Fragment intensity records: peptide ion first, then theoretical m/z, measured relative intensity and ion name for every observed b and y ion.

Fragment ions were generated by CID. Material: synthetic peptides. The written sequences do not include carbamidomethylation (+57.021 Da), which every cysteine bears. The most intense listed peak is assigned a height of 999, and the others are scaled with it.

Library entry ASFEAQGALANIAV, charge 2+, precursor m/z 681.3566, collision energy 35
302.207;36 y(3)
306.145;7 b(3)
416.250;143 y(4)
435.187;111 b(4)
487.287;263 y(5)
506.225;107 b(5)
600.372;999 y(6)
634.283;403 b(6)
671.409;119 y(7)
691.305;23 b(7)
728.430;345 y(8)
762.342;889 b(8)
856.489;142 y(9)
875.426;458 b(9)
927.526;164 y(10)
946.463;319 b(10)
1056.568;34 y(11)
1060.506;146 b(11)
1173.590;280 b(12)
1203.637;1 y(12)
1244.627;46 b(13)

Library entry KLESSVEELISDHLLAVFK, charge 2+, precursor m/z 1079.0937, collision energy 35
371.229;40 b(3)
393.250;112 y(3)
458.261;47 b(4)
464.287;184 y(4)
515.290;26 y(9)++
545.293;46 b(5)
571.832;6 y(10)++
577.371;105 y(5)
608.327;41 b(11)++
628.374;30 y(11)++
644.361;132 b(6)
690.455;89 y(6)
734.370;91 b(13)++
757.417;25 y(13)++
773.404;141 b(7)
790.912;61 b(14)++
827.514;584 y(7)
847.454;114 b(15)++
850.467;53 y(15)++
882.973;529 b(16)++
893.983;108 y(16)++
902.447;181 b(8)
932.507;854 b(17)++
942.541;232 y(8)
958.504;267 y(17)++
1006.041;309 b(18)++
1015.531;999 b(9)
1029.573;927 y(9)
1128.615;606 b(10)
1142.657;446 y(10)
1215.647;176 b(11)
1255.741;262 y(11)
1330.674;393 b(12)
1384.783;322 y(12)
1467.733;89 b(13)
1513.826;258 y(13)
1580.817;143 b(14)
1612.895;123 y(14)
1693.901;169 b(15)
1699.927;62 y(15)
1764.938;139 b(16)
1786.958;110 y(16)
1864.006;133 b(17)
1916.001;20 y(17)

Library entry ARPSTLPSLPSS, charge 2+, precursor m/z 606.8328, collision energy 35
193.082;10 y(2)
228.146;80 b(2)
290.135;400 y(3)
325.198;1 b(3)
362.211;1 b(7)++
403.219;27 y(4)
412.230;6 b(4)
462.269;65 b(9)++
490.251;10 y(5)
510.795;132 b(10)++
513.278;76 b(5)
554.311;169 b(11)++
571.314;5 y(11)++
587.304;275 y(6)
626.362;317 b(6)
700.388;67 y(7)
723.415;13 b(7)
801.435;1 y(8)
810.447;40 b(8)
888.467;2 y(9)
923.531;999 b(9)
985.520;257 y(10)
1020.584;1 b(10)
1107.616;1 b(11)

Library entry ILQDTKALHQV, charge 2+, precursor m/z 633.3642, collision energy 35
227.175;85 b(2)
246.145;84 y(2)
284.166;7 y(5)++
348.214;29 y(6)++
350.205;1 b(6)++
355.234;68 b(3)
383.204;244 y(3)
398.737;19 y(7)++
442.266;4 b(8)++
456.251;11 y(8)++
470.261;128 b(4)
496.288;69 y(4)
520.280;598 y(9)++
567.325;221 y(5)
571.309;86 b(5)
574.825;999 b(10)++
576.822;371 y(10)++
695.420;136 y(6)
699.404;60 b(6)
770.441;95 b(7)
796.468;280 y(7)
883.525;321 b(8)
911.495;346 y(8)
1020.584;533 b(9)
1039.553;208 y(9)
1148.642;1 b(10)
1152.637;8 y(10)

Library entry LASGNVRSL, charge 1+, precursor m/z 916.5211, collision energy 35
272.160;1 b(3)
329.182;3 b(4)
375.235;29 y(3)
443.225;26 b(5)
474.303;44 y(4)
542.293;76 b(6)
588.346;22 y(5)
645.368;46 y(6)
698.394;447 b(7)
732.400;51 y(7)
785.426;172 b(8)
803.437;999 y(8)

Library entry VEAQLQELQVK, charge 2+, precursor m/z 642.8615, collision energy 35
229.118;297 b(2)
246.181;166 y(2)
300.155;125 b(3)
372.716;2 y(6)++
374.240;377 y(3)
428.214;209 b(4)
429.258;54 y(7)++
487.324;403 y(4)
493.287;92 y(8)++
528.806;883 y(9)++
541.298;370 b(5)
593.327;100 y(10)++
616.366;519 y(5)
669.357;227 b(6)
744.425;999 y(6)
798.399;252 b(7)
857.509;779 y(7)
911.483;448 b(8)
985.568;311 y(8)
1039.542;474 b(9)
1056.605;922 y(9)
1138.610;424 b(10)
1185.647;26 y(10)

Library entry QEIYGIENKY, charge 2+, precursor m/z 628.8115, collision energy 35
182.081;119 y(1)
258.108;77 b(2)
310.176;143 y(2)
333.676;39 y(5)++
362.187;20 y(6)++
371.193;134 b(3)
424.219;116 y(3)
443.719;68 y(7)++
500.261;272 y(8)++
534.256;131 b(4)
538.275;999 b(9)++
553.262;540 y(4)
591.277;114 b(5)
666.346;70 y(5)
704.361;136 b(6)
723.367;377 y(6)
833.404;101 b(7)
886.430;323 y(7)
947.447;243 b(8)
999.515;83 y(8)
1075.542;190 b(9)
1128.557;10 y(9)

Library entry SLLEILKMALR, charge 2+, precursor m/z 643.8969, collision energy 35
201.123;83 b(2)
288.203;102 y(2)
314.207;135 b(3)
359.240;156 y(3)
366.233;30 y(6)++
399.260;27 b(7)++
422.775;71 y(7)++
443.250;283 b(4)
464.780;22 b(8)++
487.297;244 y(8)++
490.281;655 y(4)
500.299;62 b(9)++
543.839;977 y(9)++
556.334;203 b(5)
600.381;187 y(10)++
618.376;819 y(5)
669.418;100 b(6)
731.460;999 y(6)
797.513;33 b(7)
844.544;596 y(7)
928.554;97 b(8)
973.586;444 y(8)
999.591;73 b(9)
1086.670;220 y(9)
1112.675;80 b(10)
1199.754;2 y(10)

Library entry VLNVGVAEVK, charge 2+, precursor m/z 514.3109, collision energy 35
147.113;8 y(1)
213.160;202 b(2)
246.181;73 y(2)
273.168;2 y(5)++
327.203;196 b(3)
351.213;3 y(7)++
375.224;91 y(3)
408.235;82 y(8)++
426.271;347 b(4)
446.261;126 y(4)
464.777;53 y(9)++
483.293;61 b(5)
545.329;90 y(5)
582.361;66 b(6)
602.351;739 y(6)
653.398;51 b(7)
701.419;200 y(7)
782.441;61 b(8)
815.462;999 y(8)
881.509;68 b(9)
928.546;33 y(9)

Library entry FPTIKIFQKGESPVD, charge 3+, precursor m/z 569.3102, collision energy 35
233.113;17 y(2)
245.128;62 b(2)
294.181;12 b(5)++
330.166;32 y(3)
346.176;8 b(3)
366.182;26 y(7)++
417.198;29 y(4)
424.257;28 b(7)++
430.211;22 y(8)++
459.260;39 b(4)
488.287;57 b(8)++
546.241;71 y(5)
552.334;859 b(9)++
560.288;300 y(10)++
587.355;20 b(5)
603.262;12 y(6)
645.366;49 b(11)++
680.877;50 y(12)++
688.882;119 b(12)++
700.439;17 b(6)
731.357;387 y(7)
731.401;387 y(13)++
737.409;108 b(13)++
779.927;190 y(14)++
786.943;999 b(14)++
847.508;11 b(7)
859.416;4 y(8)
975.566;16 b(8)
1006.484;5 y(9)
1247.663;1 y(11)

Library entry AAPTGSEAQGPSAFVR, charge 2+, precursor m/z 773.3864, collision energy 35
240.134;1 b(3)
274.187;10 y(2)
341.182;4 b(4)
398.203;7 b(5)
421.256;39 y(3)
431.233;1 y(8)++
485.235;8 b(6)
492.293;12 y(4)
531.272;1 y(10)++
574.788;1 y(11)++
579.325;5 y(5)
603.299;3 y(12)++
614.278;25 b(7)
653.823;4 y(13)++
676.378;74 y(6)
685.315;44 b(8)
702.349;999 y(14)++
733.399;201 y(7)
737.868;13 y(15)++
813.374;87 b(9)
861.458;81 y(8)
870.395;43 b(10)
932.495;76 y(9)
967.448;2 b(11)
1054.480;7 b(12)
1061.537;23 y(10)
1125.517;30 b(13)
1148.569;25 y(11)
1205.591;29 y(12)
1272.585;14 b(14)
1306.639;6 y(13)
1371.654;21 b(15)
1403.691;4 y(14)

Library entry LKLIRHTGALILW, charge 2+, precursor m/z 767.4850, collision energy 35
242.186;5 b(2)
318.181;28 y(2)
355.270;12 b(3)
381.261;1 b(6)++
431.265;11 y(3)
431.785;11 b(7)++
460.295;3 b(8)++
468.354;13 b(4)
495.814;40 b(9)++
544.349;7 y(4)
552.356;254 b(10)++
590.353;2 y(10)++
608.898;436 b(11)++
615.386;6 y(5)
624.456;23 b(5)
646.896;13 y(11)++
665.440;999 b(12)++
672.408;6 y(6)
761.514;4 b(6)
773.456;2 y(7)
862.562;35 b(7)
910.515;15 y(8)
919.584;12 b(8)
990.621;36 b(9)
1066.616;20 y(9)
1103.705;58 b(10)
1179.700;13 y(10)
1216.789;73 b(11)
1292.784;19 y(11)
1329.873;11 b(12)